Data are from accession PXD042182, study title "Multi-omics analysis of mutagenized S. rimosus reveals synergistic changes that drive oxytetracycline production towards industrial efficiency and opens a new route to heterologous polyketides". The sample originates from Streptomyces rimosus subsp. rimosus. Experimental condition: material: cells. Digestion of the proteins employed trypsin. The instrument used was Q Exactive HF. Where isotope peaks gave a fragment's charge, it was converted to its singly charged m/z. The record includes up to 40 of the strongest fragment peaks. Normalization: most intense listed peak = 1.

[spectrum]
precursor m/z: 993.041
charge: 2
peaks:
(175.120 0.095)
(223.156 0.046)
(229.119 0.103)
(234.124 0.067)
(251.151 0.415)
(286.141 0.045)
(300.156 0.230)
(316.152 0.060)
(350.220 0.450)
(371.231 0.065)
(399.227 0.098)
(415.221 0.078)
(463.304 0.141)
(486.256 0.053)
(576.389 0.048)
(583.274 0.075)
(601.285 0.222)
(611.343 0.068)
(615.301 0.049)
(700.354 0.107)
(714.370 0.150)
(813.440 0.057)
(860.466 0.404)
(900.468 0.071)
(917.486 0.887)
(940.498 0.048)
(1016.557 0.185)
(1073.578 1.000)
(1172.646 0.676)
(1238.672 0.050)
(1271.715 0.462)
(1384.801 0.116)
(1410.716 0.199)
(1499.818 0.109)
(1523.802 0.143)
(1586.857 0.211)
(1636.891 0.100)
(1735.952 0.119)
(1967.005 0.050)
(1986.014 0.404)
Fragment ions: 175.120 y1+; 860.466 y8+; 917.486 y9+; 1016.557 y10+; 1073.578 y11+; 1172.646 y12+; 1271.715 y13+; 1384.801 y14+; 1499.818 y15+; 1586.857 y16+; 229.119 b2+; 300.156 b3+; 399.227 b4+; 486.256 b5+; 601.285 b6+; 714.370 b7+; 813.440 b8+; 900.468 y9-NH3+; 583.274 b6-H2O+; 371.231 a4+; 286.141 int DAV; 316.152 int SDI; 415.221 int VSDI
Best match: LDAVSDIVVGVGPGPYTGLR (secure, 99%)
Modified residues: none
Chemical formula: C89H145N23O28
Calculated monoisotopic mass: 1984.0629 Da
Backbone bonds with an ion: 12 of 19
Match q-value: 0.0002
Protein: tRNA threonylcarbamoyladenosine biosynthesis protein TsaB (tsaB, A0ABY3Z535)
Location: 54-73
Taxon: Streptomyces rimosus
Measured neutral mass: 1984.067 Da